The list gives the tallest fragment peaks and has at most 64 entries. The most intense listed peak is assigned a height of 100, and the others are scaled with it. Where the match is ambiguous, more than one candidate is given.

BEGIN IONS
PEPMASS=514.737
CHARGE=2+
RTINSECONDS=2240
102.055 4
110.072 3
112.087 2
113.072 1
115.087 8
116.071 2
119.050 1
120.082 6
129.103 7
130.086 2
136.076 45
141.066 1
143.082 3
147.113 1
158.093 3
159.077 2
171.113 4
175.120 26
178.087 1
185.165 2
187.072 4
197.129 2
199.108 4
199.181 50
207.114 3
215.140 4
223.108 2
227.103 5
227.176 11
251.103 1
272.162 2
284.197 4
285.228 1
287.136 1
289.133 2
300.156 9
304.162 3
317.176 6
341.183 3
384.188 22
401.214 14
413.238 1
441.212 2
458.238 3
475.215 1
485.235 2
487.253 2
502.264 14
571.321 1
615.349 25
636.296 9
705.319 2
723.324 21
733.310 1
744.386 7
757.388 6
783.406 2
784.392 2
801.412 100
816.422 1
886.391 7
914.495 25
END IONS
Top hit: AAYSGSWMR (almost certain)
Chemical formula: C45H65N13O13S
Explained intensity: 25%
Cleavages seen: 4 of 8
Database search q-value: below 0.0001
Fragment ions: 112.087 [R-NH3 immonium]; 115.087 [a2]; 136.076 [Y immonium]; 143.082 [b2]; 158.093 [y1-NH3]; 175.120 [y1]; 289.133 [y2-NH3]; 475.215 [y3-NH3]; 636.296 [y5]; 705.319 [y6-H2O]; 723.324 [y6]; 886.391 [y7]
Likely interfering peptide: ILGEITPER (2+, m/z 514.30): 227.176 [b2]; 284.197 [b3]; 304.162 [y2]; 401.214 [y3]; 413.238 [b4]; 502.264 [y4]; 615.349 [y5]; 801.412 [y7]; 914.495 [y8]

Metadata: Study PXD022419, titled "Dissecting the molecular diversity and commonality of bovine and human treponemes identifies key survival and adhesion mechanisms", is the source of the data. Sample conditions: material: cell pellet. Peptides were produced with trypsin as the protease. Spectrometer: Q Exactive.